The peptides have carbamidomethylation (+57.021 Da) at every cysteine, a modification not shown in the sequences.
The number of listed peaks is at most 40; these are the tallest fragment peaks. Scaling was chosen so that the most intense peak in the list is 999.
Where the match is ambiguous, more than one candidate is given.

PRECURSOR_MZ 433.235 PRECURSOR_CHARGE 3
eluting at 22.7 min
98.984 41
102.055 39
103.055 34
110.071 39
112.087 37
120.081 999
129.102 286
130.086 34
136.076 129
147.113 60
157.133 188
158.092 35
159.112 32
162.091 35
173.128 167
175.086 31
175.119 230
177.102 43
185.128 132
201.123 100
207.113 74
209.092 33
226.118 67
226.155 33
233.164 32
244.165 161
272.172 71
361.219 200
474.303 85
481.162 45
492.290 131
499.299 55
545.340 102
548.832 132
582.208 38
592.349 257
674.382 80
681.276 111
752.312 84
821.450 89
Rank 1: FSNKFEAISVR [0.99]
Theoretical neutral mass: 1296.6826 Da; Intensity explained: 56%; Bonds covered: 6 of 10; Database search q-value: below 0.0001; Observed mass: 1296.683 Da; Stretches of unproven order: F1-K4, S9-V10
Annotated peaks: 175.119 is y_1 | 361.219 is y_3 | 474.303 is y_4 | 545.340 is y_5 | 674.382 is y_6 | 821.450 is y_7 | 158.092 is y_1-NH3 | 207.113 is a_2 | 157.133 is internal-AI-CO | 173.128 is internal-IS-CO | 185.128 is internal-AI | 201.123 is internal-IS | 102.055 is Imm-E | 112.087 is Imm-R-NH3 | 120.081 is Imm-F

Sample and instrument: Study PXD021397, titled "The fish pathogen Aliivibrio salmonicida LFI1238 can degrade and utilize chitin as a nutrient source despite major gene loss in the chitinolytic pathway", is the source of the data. The sample was obtained from Aliivibrio salmonicida LFI1238. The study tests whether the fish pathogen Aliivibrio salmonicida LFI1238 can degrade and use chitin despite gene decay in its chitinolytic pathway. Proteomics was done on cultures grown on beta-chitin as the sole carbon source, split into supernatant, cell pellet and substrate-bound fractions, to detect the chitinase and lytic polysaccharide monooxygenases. Sample details: strain: LFI1238; medium: minimal medium with 1% beta-chitin as sole carbon source; time: mid-exponential phase. Digest: trypsin. Spectra were recorded on Q Exactive using HCD fragmentation.